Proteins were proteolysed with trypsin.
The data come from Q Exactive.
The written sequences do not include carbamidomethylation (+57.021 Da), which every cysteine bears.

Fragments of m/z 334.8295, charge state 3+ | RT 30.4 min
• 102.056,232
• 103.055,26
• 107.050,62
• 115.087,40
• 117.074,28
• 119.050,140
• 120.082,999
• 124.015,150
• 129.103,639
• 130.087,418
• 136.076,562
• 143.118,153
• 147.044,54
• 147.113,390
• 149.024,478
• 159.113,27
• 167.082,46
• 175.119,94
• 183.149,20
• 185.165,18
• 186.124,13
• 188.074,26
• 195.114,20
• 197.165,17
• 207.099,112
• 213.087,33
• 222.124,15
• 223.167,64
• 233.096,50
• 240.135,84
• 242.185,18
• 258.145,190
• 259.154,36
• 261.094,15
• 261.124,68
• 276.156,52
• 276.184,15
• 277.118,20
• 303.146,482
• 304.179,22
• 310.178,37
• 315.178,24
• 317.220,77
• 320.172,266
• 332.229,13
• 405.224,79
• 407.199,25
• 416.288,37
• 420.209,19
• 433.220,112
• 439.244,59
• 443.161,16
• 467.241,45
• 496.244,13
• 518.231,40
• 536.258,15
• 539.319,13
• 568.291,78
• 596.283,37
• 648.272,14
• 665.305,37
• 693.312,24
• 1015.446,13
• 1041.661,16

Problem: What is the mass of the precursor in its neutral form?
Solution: First m/z − 1.00728, then × 3: 1001.467 Da.

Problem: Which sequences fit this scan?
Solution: YRFEMEK
Conf.: confident, 99%

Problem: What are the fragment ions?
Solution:
- 102.056: immonium E
- 120.082: immonium F
- 129.103: y1-18
- 130.087: y1-17
- 136.076: immonium Y
- 147.113: y1
- 258.145: y2-18
- 276.156: y2
- 276.184: internal RF-28
- 277.118: internal FE
- 303.146: b2-17
- 304.179: internal RF
- 320.172: b2
- 407.199: y3
- 420.209: y6^2
- 433.220: internal RFE
- 439.244: a3
- 467.241: b3
- 518.231: y4-18
- 568.291: a4
- 596.283: b4

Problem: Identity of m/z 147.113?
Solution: m/z 147.113 is due to y1, that is, the last residue (K), charge 1+.

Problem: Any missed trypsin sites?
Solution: Yes, 1: after R2.